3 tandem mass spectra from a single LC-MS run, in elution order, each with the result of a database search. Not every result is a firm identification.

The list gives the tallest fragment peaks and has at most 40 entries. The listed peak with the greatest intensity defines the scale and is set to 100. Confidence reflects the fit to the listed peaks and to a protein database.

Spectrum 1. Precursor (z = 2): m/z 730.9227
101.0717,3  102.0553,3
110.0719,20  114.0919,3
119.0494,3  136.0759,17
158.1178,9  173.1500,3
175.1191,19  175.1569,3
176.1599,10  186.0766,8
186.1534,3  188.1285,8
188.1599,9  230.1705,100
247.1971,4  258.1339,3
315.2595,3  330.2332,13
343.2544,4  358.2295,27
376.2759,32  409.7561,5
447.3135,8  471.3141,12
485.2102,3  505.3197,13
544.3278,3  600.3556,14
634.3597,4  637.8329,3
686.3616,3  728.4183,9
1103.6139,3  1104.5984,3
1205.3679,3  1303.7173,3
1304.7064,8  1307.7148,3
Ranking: {"(tmt)-QLEQVEEK(tmt)": "high"}
Molecular formula: C58[13C]8H111N13[15N]2O21 | Protein: [F-actin]-monooxygenase MICAL3 (Mical3, Q8CJ19)
Fragment matches:
Q immonium	101.0717
E immonium	102.0553
cleaved tag	230.1705
a1	330.2332
b1	358.2295
y1	376.2759
b2	471.3141
y2	505.3197
b3	600.3556
y3	634.3597
b4	728.4183
y7	1103.6139

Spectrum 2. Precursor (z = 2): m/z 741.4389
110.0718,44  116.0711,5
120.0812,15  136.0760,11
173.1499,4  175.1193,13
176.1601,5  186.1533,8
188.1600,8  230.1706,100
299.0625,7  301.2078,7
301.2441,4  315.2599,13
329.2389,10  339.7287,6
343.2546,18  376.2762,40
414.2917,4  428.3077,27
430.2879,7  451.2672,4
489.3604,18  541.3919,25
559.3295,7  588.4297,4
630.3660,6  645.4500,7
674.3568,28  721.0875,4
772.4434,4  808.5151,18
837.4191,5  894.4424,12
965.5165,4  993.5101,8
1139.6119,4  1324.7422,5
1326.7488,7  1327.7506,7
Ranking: {"(tmt)-ISERYDIK(tmt)": "moderate"}
Fragment matches:
Y immonium	136.0760
cleaved tag	230.1706
a1	315.2599
b1	343.2546
y1	376.2762
b2	430.2879
y2	489.3604
b3	559.3295

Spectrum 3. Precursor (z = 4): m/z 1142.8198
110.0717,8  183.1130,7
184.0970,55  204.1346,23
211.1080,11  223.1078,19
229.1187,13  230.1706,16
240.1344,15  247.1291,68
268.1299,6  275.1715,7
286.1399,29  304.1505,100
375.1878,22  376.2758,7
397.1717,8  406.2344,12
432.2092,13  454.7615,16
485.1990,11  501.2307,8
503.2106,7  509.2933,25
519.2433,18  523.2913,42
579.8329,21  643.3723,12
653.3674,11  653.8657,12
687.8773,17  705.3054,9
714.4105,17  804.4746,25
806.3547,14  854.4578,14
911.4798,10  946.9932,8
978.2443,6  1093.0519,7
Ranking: no confident match

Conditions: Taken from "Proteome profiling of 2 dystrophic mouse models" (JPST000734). The sample derives from Mus musculus. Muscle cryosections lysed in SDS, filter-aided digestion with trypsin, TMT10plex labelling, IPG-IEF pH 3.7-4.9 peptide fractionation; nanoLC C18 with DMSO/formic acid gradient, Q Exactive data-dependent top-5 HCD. Protease used: trypsin. Data were collected with HCD fragmentation on Q Exactive.